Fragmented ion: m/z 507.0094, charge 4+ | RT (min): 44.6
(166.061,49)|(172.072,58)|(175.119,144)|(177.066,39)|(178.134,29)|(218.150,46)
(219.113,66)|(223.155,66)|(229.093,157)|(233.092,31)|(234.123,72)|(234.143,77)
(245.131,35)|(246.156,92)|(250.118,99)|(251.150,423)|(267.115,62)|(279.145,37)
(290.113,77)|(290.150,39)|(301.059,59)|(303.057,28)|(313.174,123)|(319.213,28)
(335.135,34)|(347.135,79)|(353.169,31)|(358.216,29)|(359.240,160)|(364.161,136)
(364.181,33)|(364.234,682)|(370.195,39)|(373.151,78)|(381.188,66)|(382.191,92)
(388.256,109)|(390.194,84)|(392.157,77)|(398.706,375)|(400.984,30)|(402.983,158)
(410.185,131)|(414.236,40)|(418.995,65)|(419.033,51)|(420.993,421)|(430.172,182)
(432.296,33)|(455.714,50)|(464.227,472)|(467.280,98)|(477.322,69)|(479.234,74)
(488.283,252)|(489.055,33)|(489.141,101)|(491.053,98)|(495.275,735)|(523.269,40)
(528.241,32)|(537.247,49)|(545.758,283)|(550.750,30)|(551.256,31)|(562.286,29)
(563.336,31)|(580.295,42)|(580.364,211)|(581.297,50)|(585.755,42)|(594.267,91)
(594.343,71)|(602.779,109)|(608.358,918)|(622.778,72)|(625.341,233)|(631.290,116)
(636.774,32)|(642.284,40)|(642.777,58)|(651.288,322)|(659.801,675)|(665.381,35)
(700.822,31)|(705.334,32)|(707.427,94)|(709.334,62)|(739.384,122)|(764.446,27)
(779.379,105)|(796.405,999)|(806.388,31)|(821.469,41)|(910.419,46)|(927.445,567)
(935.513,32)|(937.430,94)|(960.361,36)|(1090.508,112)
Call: IHLMLVGGNYMGNHELAR
Confidence: secure
Other candidates: -
PTMs: none
Molecular formula: C88H141N27O24S2
Mass error: +0.0 ppm
Intensity explained: 73%
Bond coverage: 16 of 17
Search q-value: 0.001
From protein: Uncharacterized protein (NVIE_014250, A0A060HK41)
Residues: 51-68
Precursor neutral mass: 2024.008 Da
Stretches of unproven order: I1-H2
Matched peaks: 172.072 is internal-GN, 175.119 is y1, 223.155 is a2, 229.093 is internal-GGN, 245.131 is internal-LM, 246.156 is y2, 251.150 is b2, 313.174 is y5²⁺, 335.135 is internal-GNY, 358.216 is internal-LML, 359.240 is y3, 364.234 is b3, 370.195 is y6²⁺, 382.191 is internal-HLM, 390.194 is y7-NH3²⁺, 392.157 is internal-GGNY, 398.706 is y7²⁺, 455.714 is y8-NH3²⁺, 464.227 is y8²⁺, 467.280 is a4, 488.283 is y4, 495.275 is b4, 537.247 is y9-NH3²⁺, 545.758 is y9²⁺, 580.364 is a5, 594.267 is y10-NH3²⁺, 602.779 is y10²⁺, 608.358 is b5, 622.778 is y11-NH3²⁺, 625.341 is y5, 631.290 is y11²⁺, 651.288 is y12-NH3²⁺, 659.801 is y12²⁺, 700.822 is y13-NH3²⁺, 707.427 is b6, 709.334 is y13²⁺, 739.384 is y6, 764.446 is b7, 779.379 is y7-NH3, 796.405 is y7, 821.469 is b8, 910.419 is y8-NH3, 927.445 is y8, 935.513 is b9, 1090.508 is y9

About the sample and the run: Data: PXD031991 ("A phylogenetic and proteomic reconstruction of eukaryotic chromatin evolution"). Cleaved with trypsin. Fragmentation: HCD; instrument: Orbitrap Fusion Lumos.